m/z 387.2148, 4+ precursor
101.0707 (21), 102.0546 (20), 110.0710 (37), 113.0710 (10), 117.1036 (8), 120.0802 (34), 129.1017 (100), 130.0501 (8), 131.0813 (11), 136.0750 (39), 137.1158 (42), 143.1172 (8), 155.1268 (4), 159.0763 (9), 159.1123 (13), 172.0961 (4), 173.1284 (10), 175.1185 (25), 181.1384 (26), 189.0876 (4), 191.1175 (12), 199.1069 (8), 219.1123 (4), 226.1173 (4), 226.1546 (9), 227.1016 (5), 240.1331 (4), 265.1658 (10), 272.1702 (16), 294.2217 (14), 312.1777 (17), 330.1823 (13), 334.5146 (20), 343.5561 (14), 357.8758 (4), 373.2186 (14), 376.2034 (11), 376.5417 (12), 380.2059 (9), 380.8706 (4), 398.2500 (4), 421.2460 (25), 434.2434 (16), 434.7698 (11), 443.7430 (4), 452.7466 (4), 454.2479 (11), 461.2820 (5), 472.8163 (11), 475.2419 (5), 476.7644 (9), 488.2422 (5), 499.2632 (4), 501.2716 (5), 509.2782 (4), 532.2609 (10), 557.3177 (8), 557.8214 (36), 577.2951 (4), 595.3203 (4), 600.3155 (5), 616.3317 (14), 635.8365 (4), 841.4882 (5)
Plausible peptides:
  KFAETQPKKDTPR: secure, 99%
Modifications: none
Elemental formula: C68H112N20O21
Precursor error: -0.6 ppm
Organism: Homo sapiens
Neutral mass: 1544.830 Da
Residues whose order the peaks leave open: K1-F2, E4-T5, P7-K8
Ions assigned:
101.0707 21 Q immonium
102.0546 20 E immonium
110.0710 37 ?
113.0710 10 ?
117.1036 8 ?
120.0802 34 F immonium
129.1017 100 ?
130.0501 8 ?
131.0813 11 ?
136.0750 39 ?
137.1158 42 ?
143.1172 8 ?
155.1268 4 ?
159.0763 9 ?
159.1123 13 ?
172.0961 4 ?
173.1284 10 ?
175.1185 25 y1+
181.1384 26 ?
189.0876 4 ?
191.1175 12 ?
199.1069 8 ?
219.1123 4 ?
226.1173 4 ?
226.1546 9 ?
227.1016 5 ?
240.1331 4 ?
265.1658 10 ?
272.1702 16 y2+
294.2217 14 ?
312.1777 17 ?
330.1823 13 b3-NH3+
334.5146 20 ?
343.5561 14 ?
357.8758 4 ?
373.2186 14 y3+
376.2034 11 ?
376.5417 12 ?
380.2059 9 ?
380.8706 4 ?
398.2500 4 ?
421.2460 25 y7++
434.2434 16 ?
434.7698 11 ?
443.7430 4 ?
452.7466 4 ?
454.2479 11 ?
461.2820 5 ?
472.8163 11 ?
475.2419 5 ?
476.7644 9 y8-NH3++
488.2422 5 y4+
499.2632 4 ?
501.2716 5 ?
509.2782 4 ?
532.2609 10 ?
557.3177 8 ?
557.8214 36 ?
577.2951 4 b5+
595.3203 4 ?
600.3155 5 y10++
616.3317 14 y5+
635.8365 4 y11++
841.4882 5 y7+

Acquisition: The sample is from Homo sapiens. The sample: material: cell lysate; method: SILAC, Q Exactive; silac pair: MCF-10A vs MCF-7. For digestion, trypsin was used. Peptide fragmentation: HCD.